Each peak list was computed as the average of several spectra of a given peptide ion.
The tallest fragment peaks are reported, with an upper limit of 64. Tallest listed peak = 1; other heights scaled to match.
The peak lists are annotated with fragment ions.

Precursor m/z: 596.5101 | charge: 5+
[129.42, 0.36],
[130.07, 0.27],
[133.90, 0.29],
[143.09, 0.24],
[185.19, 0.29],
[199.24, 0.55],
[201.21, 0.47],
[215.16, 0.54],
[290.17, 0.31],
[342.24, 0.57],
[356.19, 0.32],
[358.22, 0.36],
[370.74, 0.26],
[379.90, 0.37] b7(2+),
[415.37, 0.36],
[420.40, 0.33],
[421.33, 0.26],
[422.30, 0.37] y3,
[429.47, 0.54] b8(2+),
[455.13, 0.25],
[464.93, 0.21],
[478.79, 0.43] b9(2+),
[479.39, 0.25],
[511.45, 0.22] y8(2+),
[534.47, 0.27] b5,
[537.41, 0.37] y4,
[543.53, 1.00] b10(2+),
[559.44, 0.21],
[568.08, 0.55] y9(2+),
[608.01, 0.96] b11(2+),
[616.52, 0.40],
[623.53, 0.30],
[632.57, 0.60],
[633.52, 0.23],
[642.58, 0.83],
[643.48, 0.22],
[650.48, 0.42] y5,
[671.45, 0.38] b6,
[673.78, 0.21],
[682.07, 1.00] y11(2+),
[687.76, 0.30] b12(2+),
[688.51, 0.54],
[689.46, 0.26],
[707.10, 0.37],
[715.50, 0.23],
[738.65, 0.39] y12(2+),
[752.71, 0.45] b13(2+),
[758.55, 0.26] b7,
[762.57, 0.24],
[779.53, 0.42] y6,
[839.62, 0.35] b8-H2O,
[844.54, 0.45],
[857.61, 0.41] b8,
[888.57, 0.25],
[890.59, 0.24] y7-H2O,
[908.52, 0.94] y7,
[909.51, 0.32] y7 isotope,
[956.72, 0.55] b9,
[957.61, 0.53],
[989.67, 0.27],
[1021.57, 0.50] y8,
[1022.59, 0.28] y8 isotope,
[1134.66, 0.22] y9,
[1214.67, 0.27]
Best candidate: AVLHIHSVVEEC[Carbamidomethyl]EIVELIEEIDM[Oxidation]KK
Probability correct: 0.99
Chemical formula: C130H216N32O43S2; Bond coverage: 17 of 24; Stretches of unproven order: A1-I5, V15-E16, M23-K25

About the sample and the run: The material is from Zea mays. Fragmentation was done with HCD. Fragment masses are of low resolution, good to about 0.5 m/z.